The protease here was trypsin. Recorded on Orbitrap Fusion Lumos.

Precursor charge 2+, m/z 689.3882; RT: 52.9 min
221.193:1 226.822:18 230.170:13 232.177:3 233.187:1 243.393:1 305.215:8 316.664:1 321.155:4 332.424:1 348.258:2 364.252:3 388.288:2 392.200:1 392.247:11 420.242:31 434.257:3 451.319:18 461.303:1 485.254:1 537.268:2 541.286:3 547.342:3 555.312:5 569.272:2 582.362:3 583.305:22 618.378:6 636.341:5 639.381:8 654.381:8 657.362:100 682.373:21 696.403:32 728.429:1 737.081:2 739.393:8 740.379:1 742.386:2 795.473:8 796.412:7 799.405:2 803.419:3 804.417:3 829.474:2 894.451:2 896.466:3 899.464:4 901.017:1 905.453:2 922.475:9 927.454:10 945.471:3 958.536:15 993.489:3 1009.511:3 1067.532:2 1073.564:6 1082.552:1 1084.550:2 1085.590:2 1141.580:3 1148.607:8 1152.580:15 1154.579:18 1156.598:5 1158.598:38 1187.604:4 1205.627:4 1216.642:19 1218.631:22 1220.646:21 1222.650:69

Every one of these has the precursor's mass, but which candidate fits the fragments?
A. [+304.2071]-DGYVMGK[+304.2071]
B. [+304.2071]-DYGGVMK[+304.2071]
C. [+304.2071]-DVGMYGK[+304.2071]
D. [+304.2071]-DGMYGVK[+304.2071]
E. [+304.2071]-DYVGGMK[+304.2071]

Answer: E
Compare the matched b and y ions: 6 for A, 8 for B, 4 for C, 4 for D and 12 for E.

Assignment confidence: confident, 99%
Fragment assignments: 451.319 = y1, 582.362 = y2, 639.381 = y3, 696.403 = y4, 795.473 = y5, 958.536 = y6, 420.242 = b1, 583.305 = b2, 682.373 = b3, 739.393 = b4, 796.412 = b5, 927.454 = b6, 392.247 = a1, 555.312 = a2, 654.381 = a3, 899.464 = a6, 305.215 = intact tag